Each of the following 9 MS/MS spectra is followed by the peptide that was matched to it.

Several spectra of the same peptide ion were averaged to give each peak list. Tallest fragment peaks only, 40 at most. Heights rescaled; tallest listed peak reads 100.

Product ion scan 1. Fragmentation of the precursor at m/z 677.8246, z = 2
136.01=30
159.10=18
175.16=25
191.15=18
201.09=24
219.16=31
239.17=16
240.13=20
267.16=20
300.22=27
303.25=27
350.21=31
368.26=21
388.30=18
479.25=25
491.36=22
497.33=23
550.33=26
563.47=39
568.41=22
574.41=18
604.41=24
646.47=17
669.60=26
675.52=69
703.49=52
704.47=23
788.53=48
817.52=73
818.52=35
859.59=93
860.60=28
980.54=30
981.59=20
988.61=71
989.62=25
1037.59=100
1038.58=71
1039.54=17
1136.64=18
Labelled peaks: y(1) +R at 175.16; y(2) +Q at 303.25; y(5) +TLE at 646.47; y(6) +G at 703.49; y(7) +N at 817.52; y(8) +Y at 980.54; y(9) +G at 1037.59; y(10) +V at 1136.64; b(2) +MS at 219.16; b(2)-H2O at 201.09; b(3)-H2O at 300.22; a(2) at 191.15; immonium Y at 136.01; y(6) 13C at 704.47; y(7) 13C at 818.52; y(8) 13C at 981.59; y(9) 13C at 1038.58
Leading candidate: MSVGYNGTLEQR, 99%
Elemental formula: C56H91N17O20S; Monoisotopic mass: 1353.6347 Da

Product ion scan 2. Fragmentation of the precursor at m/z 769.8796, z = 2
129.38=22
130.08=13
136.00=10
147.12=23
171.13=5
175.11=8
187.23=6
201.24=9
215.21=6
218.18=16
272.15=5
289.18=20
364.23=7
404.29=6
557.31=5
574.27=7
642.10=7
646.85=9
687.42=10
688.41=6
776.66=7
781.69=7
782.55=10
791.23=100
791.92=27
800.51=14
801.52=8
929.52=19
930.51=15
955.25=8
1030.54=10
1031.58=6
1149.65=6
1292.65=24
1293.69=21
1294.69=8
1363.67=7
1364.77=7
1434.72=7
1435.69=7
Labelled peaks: y(1) +K at 147.12; y(2) +A at 218.18; y(3) +A at 289.18; y(4) +D at 404.29; y(11) at 1292.65; y(11)++ at 646.85; y(1)-NH3 at 130.08; y(2)-NH3 at 201.24; y(3)-NH3 at 272.15; y(11) 13C at 1293.69
Leading candidate: MDRELLETFDAAK, 99%
Elemental formula: C66H107N17O23S; Monoisotopic mass: 1537.7446 Da

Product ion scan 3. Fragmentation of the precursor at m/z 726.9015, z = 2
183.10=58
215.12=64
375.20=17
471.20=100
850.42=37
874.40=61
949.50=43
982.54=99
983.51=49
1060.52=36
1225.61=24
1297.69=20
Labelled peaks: y(8) at 982.54; y(11) +GAD at 1225.61; b(5) at 471.20; b(10) at 1060.52; y(3)-H2O at 375.20; y(8) 13C at 983.51
Leading candidate: RAGADVILTYFAR, 90%
Elemental formula: C66H105N19O18; Monoisotopic mass: 1451.7885 Da

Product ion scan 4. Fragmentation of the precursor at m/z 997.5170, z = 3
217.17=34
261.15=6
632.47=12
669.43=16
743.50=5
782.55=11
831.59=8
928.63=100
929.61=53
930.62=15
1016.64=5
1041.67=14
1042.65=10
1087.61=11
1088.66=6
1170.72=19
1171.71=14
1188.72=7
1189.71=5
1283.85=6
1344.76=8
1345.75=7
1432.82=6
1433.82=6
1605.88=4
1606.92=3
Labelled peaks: y(6) at 632.47; y(8) +AQ at 831.59; y(9) +P at 928.63; y(10) +I at 1041.67; y(11) +E at 1170.72; y(12) +I at 1283.85; b(13) at 1432.82; b(14)++ +M at 782.55; y(7)-NH3 at 743.50; b(12)-NH3 at 1344.76; a(2) at 217.17; y(9) 13C at 929.61; y(10) 13C at 1042.65; y(11) 13C at 1171.71; b(12)-NH3 13C at 1345.75; b(13) 13C at 1433.82
Leading candidate: MITPYFALTHSVAMGSIEIPAQGSEVIK, 90%
Elemental formula: C135H216N32O40S2; Monoisotopic mass: 2989.5293 Da

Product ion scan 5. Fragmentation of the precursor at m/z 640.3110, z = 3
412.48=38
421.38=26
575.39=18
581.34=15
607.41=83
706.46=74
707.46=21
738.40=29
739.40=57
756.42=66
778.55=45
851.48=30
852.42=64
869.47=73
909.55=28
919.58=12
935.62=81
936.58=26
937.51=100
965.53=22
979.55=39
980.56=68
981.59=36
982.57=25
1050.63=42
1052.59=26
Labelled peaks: y(5) at 607.41; y(6) +V at 706.46; y(8) +C(+57.02)A at 937.51; y(9) +L at 1050.63; b(7) at 756.42; b(8) +I at 869.47; b(5)-NH3 at 581.34; b(7)-H2O at 738.40; b(7)-NH3 at 739.40; b(9)-NH3 at 965.53; b(8)-H2O or y(15)-H2O++ at 851.48; y(6) 13C at 707.46
Leading candidate: QAM(+15.99)HNTGILC(+57.02)AVMLDTK, 90%
Elemental formula: C79H135N23O26S3; Monoisotopic mass: 1917.9111 Da

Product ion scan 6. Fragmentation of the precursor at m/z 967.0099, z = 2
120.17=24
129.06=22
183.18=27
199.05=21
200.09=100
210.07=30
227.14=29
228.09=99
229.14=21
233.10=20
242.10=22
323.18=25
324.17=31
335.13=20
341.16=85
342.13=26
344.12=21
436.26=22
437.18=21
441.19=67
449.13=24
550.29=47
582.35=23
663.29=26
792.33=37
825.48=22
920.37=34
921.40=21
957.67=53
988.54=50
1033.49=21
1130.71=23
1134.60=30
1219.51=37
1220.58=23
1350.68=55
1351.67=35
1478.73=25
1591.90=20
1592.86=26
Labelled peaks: y(3) +TSK at 335.13; y(4) +N at 449.13; y(5) +T at 550.29; y(6) +L at 663.29; y(7) +E at 792.33; y(8) +Q at 920.37; y(9) +I at 1033.49; y(10) +T at 1134.60; y(12) +SE at 1350.68; y(14) +LQ(+0.98) at 1592.86; b(2) +QV at 228.09; b(3) +I at 341.16; y(1)-H2O at 129.06; b(2)-H2O at 210.07; b(3)-H2O at 323.18; b(3)-NH3 at 324.17; b(4)-H2O at 436.26; a(2) at 200.09; precursor-H2O++ at 957.67; y(8) 13C at 921.40; y(12) 13C at 1351.67
Leading candidate: QVILQ(+0.98)SETIQELTNTSK, 90%
Elemental formula: C82H141N21O32; Monoisotopic mass: 1932.0052 Da

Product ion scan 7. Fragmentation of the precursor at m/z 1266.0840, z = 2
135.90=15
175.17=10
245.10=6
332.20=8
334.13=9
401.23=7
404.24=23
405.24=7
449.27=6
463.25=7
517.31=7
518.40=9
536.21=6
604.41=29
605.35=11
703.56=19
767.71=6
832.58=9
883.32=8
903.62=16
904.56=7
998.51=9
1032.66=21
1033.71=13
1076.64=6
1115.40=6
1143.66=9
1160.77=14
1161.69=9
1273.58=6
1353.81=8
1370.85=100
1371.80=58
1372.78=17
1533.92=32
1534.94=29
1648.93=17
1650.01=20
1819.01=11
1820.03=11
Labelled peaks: y(1) +R at 175.17; y(4) +GAT at 404.24; y(5) +I at 517.31; y(6) +S at 604.41; y(7) +V at 703.56; y(8) +E at 832.58; y(9) +A at 903.62; y(10) +E at 1032.66; y(11) +Q at 1160.77; y(13) +PL at 1370.85; y(14) +Y at 1533.92; y(14)++ at 767.71; y(15) +D at 1648.93; y(17) +GL at 1819.01; b(3) +MSD at 334.13; b(4) +E at 463.25; b(8) at 883.32; b(9) +D at 998.51; y(11)-NH3 or b(10)-H2O at 1143.66; y(4) 13C at 405.24; y(6) 13C at 605.35; y(9) 13C at 904.56; y(10) 13C at 1033.71; y(14) 13C at 1534.94; y(15) 13C at 1650.01; y(17) 13C at 1820.03
Leading candidate: MSDESYGLDYPLQEAEVSIGATR, 99%
Elemental formula: C108H167N27O41S; Monoisotopic mass: 2530.1533 Da

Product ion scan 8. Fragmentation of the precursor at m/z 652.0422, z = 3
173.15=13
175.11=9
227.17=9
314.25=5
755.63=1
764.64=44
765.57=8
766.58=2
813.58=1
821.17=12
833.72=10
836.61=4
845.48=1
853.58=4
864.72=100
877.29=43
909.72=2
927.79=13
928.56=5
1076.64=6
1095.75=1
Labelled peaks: y(1) +R at 175.11; y(8) at 853.58; y(10) +IE at 1095.75; y(14)++ at 764.64; y(15)++ +I at 821.17; y(16)++ +S at 864.72; b(2) +LI at 227.17; b(3) +S at 314.25; y(8)-NH3 at 836.61
Leading candidate: LISIFDGLIEAPASRPVR, 90%
Elemental formula: C89H148N24O25; Monoisotopic mass: 1953.1047 Da

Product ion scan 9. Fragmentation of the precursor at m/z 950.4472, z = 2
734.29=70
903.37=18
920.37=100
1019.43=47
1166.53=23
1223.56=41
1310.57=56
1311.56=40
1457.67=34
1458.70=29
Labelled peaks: y(7) at 920.37; y(8) +V at 1019.43; y(10) +GF at 1223.56; y(11) +S at 1310.57; y(12) +F at 1457.67; y(7)-NH3 at 903.37; y(6) or b(7) at 734.29; y(9) or b(10) at 1166.53; y(11) 13C at 1311.56; y(12) 13C at 1458.70
Leading candidate: NISQFSGFVWTDNQEK, 90%
Elemental formula: C85H122N22O28; Monoisotopic mass: 1898.8799 Da

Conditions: Source species: Zea mays. Fragmentation mode: HCD. Fragment masses are of low resolution, good to about 0.5 m/z.